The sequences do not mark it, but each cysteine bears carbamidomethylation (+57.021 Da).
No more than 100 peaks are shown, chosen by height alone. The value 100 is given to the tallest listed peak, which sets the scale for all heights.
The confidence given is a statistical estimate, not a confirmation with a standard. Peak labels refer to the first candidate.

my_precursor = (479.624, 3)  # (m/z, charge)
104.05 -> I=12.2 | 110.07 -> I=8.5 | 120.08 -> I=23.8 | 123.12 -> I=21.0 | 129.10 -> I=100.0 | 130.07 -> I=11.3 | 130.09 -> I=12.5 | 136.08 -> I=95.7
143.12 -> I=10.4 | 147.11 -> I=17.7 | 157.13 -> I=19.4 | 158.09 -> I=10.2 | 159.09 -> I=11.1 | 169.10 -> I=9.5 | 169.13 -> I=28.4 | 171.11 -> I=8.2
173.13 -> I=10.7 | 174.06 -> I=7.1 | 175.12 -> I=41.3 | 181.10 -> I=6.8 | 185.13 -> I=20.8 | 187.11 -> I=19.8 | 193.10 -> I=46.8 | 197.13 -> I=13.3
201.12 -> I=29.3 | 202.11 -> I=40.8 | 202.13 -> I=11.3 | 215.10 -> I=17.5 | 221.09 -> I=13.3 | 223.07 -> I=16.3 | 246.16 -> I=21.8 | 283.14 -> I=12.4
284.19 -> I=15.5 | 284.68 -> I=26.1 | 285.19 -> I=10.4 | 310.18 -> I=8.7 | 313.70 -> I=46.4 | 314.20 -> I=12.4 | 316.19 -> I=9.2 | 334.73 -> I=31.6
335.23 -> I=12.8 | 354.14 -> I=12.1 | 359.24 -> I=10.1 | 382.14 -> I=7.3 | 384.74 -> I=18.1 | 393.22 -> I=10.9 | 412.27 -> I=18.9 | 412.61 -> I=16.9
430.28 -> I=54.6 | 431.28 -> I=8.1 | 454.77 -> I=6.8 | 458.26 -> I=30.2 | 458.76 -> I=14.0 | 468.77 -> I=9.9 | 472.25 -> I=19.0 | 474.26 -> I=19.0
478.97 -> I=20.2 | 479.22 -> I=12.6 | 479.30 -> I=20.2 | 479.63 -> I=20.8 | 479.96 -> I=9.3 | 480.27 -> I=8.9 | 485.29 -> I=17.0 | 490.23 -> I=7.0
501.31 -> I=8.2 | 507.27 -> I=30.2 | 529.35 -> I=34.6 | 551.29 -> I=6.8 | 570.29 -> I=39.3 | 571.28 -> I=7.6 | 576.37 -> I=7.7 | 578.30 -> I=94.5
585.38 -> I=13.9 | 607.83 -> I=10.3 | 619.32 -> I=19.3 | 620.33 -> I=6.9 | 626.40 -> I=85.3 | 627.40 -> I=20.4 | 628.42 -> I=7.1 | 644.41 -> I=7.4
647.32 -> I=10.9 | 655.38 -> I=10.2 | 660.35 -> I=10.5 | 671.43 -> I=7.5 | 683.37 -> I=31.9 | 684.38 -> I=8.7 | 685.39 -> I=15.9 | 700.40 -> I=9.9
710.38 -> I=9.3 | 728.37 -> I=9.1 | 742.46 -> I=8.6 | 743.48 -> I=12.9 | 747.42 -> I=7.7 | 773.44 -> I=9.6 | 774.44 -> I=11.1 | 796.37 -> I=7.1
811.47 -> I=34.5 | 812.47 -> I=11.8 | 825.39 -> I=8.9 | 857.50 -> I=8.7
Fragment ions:
175.12: y1
246.16: y2
359.24: y3
430.28: y4
529.35: y5
626.40: y6
313.70: y6^2+
570.29: b4
683.37: b5
811.47: b6
454.77: b7^2+
158.09: y1-NH3
655.38: a5
314.20: y6^2+ isotope
431.28: y4 isotope
627.40: y6 isotope
684.38: b5 isotope
812.47: b6 isotope
Best match: (ac)-LREELKPVALAR (confidence 70%); alternatively something unlisted (confidence 30%)

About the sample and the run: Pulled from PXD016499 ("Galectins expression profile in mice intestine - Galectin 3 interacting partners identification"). The specimen is from Mus musculus. Sample details: strain: C57BL/6; material: jejunum enterocytes. The digesting enzyme was trypsin. Ion dissociation was performed by HCD.